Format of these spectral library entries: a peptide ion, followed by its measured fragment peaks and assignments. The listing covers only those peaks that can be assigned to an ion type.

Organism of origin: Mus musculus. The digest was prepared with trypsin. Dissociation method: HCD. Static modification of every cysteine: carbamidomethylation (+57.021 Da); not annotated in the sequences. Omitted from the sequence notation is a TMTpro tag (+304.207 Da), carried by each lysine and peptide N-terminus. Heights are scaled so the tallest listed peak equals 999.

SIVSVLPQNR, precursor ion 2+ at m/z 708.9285
175.12 425 y1
226.12 185 int. PQ
272.14 116 y2-NH3
305.21 146 cleaved tag
340.16 101 int. PQN
392.25 387 b1
477.34 100 a2
497.25 636 y4-NH3
505.33 347 b2
514.27 573 y4
604.40 401 b3
627.36 232 y5
673.42 134 b4-H2O
691.43 328 b4
699.92 337 precursor-H2O^2
700.41 235 precursor-NH3^2
726.43 158 y6
772.49 270 b5-H2O
790.50 537 b5
813.46 566 y7
903.58 999 b6
912.53 502 y8
1025.61 393 y9
Reliability: 99%